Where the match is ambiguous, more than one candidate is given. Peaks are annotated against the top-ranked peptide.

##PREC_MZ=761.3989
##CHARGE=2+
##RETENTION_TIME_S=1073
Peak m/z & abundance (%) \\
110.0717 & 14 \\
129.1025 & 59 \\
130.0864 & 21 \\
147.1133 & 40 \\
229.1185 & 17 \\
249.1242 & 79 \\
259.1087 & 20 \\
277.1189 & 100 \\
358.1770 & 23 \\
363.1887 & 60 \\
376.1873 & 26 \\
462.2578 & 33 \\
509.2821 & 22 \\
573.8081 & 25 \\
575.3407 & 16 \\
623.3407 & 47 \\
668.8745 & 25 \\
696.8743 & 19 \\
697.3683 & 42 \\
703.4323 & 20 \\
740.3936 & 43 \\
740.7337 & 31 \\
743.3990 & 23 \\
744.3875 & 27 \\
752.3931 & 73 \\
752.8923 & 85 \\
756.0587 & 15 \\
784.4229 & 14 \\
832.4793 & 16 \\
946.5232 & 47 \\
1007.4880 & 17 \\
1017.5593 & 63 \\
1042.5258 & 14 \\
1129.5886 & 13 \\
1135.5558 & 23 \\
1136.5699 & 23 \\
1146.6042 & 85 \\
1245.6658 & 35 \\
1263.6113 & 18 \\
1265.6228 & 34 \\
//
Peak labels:
- y1 +K, 147.1133
- y3 +SE, 363.1887
- y4 +V, 462.2578
- y5 +I, 575.3407
- y6 +K, 703.4323
- y7 +E, 832.4793
- y8 +N, 946.5232
- y9 +A, 1017.5593
- y9++, 509.2821
- y10 +E, 1146.6042
- y10++, 573.8081
- y11 +V, 1245.6658
- y11++, 623.3407
- y12++ +F, 696.8743
- b2 +EF, 277.1189
- b3 +V, 376.1873
- y1-H2O, 129.1025
- y1-NH3, 130.0864
- b2-H2O, 259.1087
- b3-H2O, 358.1770
- b9-H2O, 1042.5258
- a2, 249.1242
- p-H2O++, 752.3931
- VE internal, 229.1185
- p-H2O++ iso1, 752.8923
Best hit: EFVEANEKIVSEK (99%)
Mods: none | Theoretical neutral mass: 1520.7722 Da | Error: +7.2 ppm | Share of listed intensity explained: 74% | Order not shown by the fragments: S11-E12

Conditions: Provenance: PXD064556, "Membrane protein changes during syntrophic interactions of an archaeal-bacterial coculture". Organisms in this study: Nitratidesulfovibrio vulgaris str. Hildenborough and Methanococcus maripaludis S2. Sample conditions: treatment: monoculture; material: whole cells; medium: CCMA medium, anaerobic, 37 °C; time: stationary phase. Digestion of the proteins employed trypsin. Fragmentation by HCD; spectra measured on Orbitrap Exploris 480.